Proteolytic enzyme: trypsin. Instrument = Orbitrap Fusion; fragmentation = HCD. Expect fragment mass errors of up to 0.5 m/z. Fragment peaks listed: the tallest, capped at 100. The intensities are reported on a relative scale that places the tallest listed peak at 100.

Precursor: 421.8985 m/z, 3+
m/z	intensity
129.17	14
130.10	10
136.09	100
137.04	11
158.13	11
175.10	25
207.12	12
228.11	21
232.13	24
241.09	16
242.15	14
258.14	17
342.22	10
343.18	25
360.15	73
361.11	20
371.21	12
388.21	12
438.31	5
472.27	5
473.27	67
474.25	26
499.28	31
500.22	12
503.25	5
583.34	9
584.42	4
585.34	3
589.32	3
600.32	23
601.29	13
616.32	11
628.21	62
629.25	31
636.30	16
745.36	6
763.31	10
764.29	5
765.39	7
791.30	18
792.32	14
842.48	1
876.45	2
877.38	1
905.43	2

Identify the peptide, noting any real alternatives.
TRLQEYLQGR
Reliability: 0.99
Competing matches: nothing close

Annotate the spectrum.
136.09 imm. Y | 158.13 y1-NH3 | 175.10 y1 | 232.13 y2 | 241.09 b2-NH3 | 258.14 b2 | 342.22 y3-H2O | 343.18 a3 or y3-NH3 | 360.15 y3 | 361.11 y3+i | 371.21 b3 | 438.31 y7-H2O²⁺ | 473.27 y4 | 474.25 y4+i | 499.28 b4 | 500.22 b4+i | 628.21 b5 | 629.25 b5+i | 636.30 y5 | 765.39 y6 | 791.30 b6

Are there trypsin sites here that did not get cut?
The enzyme failed to cut after R2, giving a count of 1.

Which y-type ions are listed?
y1, y2, y3, y4, y5 and y6.